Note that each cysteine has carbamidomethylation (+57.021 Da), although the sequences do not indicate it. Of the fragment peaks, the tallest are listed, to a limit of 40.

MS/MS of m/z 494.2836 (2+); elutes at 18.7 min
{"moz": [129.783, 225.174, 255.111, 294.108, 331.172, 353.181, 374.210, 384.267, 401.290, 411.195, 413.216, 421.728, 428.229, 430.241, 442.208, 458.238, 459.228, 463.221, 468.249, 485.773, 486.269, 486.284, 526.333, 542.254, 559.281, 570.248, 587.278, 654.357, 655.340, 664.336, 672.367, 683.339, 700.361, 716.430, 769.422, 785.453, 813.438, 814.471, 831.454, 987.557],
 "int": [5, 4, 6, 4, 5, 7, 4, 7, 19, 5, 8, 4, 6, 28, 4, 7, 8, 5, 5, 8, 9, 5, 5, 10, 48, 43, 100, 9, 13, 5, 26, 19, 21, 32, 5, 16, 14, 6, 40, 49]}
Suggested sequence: RDSVEILR (almost certain)
PTMs: none; Chemical formula: C41H74N14O14; Monoisotopic mass: 986.5509 Da; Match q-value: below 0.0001; Observed mass: 986.553 Da; Order taken from the database: S3-V4
Assignments:
255.111  b2-NH3+
331.172  a3+
384.267  y3-NH3+
401.290  y3+
430.241  a4+
458.238  b4+
485.773  p-NH3++
559.281  a5+
570.248  b5-NH3+
587.278  b5+
672.367  a6+
683.339  b6-NH3+
700.361  b6+
716.430  y6+
785.453  a7+
813.438  b7+
831.454  y7+
987.557  p+

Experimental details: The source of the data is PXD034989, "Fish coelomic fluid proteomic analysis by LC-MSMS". The proteins were cleaved with trypsin. Acquired on timsTOF Pro.